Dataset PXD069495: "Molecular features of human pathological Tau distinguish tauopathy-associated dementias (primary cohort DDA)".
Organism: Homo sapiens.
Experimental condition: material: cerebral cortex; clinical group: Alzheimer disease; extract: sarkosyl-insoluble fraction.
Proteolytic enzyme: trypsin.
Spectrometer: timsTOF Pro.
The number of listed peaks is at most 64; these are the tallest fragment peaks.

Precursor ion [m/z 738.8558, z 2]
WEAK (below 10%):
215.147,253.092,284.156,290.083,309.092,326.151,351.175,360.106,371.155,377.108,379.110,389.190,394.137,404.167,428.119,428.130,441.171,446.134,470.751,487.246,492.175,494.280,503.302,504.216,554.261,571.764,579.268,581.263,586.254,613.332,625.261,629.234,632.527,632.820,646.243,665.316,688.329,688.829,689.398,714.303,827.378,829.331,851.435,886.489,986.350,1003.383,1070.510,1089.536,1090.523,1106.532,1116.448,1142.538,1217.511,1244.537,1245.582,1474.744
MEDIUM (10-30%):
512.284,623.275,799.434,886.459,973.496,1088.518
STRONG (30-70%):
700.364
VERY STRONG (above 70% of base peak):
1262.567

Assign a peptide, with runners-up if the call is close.
TIC(pam)DSSVSTHDLK
Reliability: confident

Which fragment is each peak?
y11 (1262.567); y6 (700.364); y10 (1088.518); y9 (973.496); y4 (512.284); y8 (886.459); y11-NH3 2+ (623.275); y7 (799.434); y5 (613.332); int STHD (441.171); y12 2+ 13C (688.829); y10-H2O (1070.510); int HD (253.092); y12 2+ (688.329); b11 (1217.511); y9 2+ (487.246); b4 (504.216); y4-H2O (494.280); b3 (389.190); int C(pam)D (290.083)